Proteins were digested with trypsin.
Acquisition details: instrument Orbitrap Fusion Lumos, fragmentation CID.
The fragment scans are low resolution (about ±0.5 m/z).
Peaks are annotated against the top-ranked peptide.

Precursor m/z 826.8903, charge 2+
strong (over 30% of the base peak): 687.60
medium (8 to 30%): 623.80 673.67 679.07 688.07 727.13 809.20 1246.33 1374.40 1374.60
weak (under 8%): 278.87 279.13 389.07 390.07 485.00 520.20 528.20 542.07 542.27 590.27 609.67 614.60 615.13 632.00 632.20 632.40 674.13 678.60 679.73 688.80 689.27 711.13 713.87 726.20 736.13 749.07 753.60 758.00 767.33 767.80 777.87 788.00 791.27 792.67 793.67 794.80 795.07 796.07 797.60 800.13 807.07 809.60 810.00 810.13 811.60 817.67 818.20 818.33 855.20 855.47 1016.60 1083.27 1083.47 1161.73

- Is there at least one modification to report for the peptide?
  Yes, namely a TMTpro tag on the N-terminus.

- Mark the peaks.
  542.07 b8 2+
590.27 b4
623.80 b9 2+
679.07 b10-NH3 2+ or b10-H2O 2+
687.60 b10 2+
727.13 b5
736.13 b11 2+
817.67 precursor-H2O 2+
855.20 b6
1083.27 b8
1246.33 b9
1374.60 b10

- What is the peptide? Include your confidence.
  (tmtpro)-GGGNHQNNYQPY
ID confidence: high, 99%

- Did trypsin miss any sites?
  None were missed.